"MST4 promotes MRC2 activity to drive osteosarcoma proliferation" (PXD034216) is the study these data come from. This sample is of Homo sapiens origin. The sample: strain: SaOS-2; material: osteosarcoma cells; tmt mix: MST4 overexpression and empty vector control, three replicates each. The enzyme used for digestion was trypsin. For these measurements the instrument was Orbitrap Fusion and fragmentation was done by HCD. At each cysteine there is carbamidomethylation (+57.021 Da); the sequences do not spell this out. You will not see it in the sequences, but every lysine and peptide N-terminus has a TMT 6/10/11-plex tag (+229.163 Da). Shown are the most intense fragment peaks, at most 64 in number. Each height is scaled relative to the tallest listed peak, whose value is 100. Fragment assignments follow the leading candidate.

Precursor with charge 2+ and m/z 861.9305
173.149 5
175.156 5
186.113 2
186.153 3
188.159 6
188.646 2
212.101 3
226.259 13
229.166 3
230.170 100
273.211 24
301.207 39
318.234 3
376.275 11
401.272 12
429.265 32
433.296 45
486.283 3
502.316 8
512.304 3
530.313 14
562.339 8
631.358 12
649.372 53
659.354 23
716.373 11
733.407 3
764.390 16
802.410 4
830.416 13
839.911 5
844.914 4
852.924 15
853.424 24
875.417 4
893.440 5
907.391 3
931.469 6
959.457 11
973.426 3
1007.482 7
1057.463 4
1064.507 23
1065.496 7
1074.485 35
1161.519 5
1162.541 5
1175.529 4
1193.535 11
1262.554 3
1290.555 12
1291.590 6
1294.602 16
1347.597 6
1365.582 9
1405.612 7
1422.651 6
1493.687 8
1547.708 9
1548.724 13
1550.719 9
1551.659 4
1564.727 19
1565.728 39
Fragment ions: 376.275 [y1 +K], 433.296 [y2 +G], 562.339 [y3 +E], 649.372 [y4 +S], 764.390 [y5 +D], 893.440 [y6 +E], 1007.482 [y7 +N], 1064.507 [y8 +G], 1193.535 [y9 +E], 1294.602 [y10 +T], 1422.651 [y11 +Q], 301.207 [b1 +A], 429.265 [b2 +Q], 530.313 [b3 +T], 659.354 [b4 +E], 716.373 [b5 +G], 830.416 [b6 +N], 959.457 [b7 +E], 1074.485 [b8 +D], 1161.519 [b9 +S], 1290.555 [b10 +E], 1347.597 [b11 +G], 631.358 [y4-18], 875.417 [y6-18], 1175.529 [y9-18], 1405.612 [y11-17], 512.304 [b3-18], 1057.463 [b8-17], 273.211 [a1], 401.272 [a2], 502.316 [a3], 931.469 [a7], 852.924 [parent-18(2+)], 853.424 [parent-17(2+)], 230.170 [tag ion]
Best match: AQTEGNEDSEGK, confident, 99%
Modified residues: only the fixed ones
Elemental formula: C64[13C]8H117N17[15N]2O29
Calculated mass: 1721.8474 Da
Intensity explained: 76%
Bond coverage: 11 of 11
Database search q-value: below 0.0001
Order taken from the database: none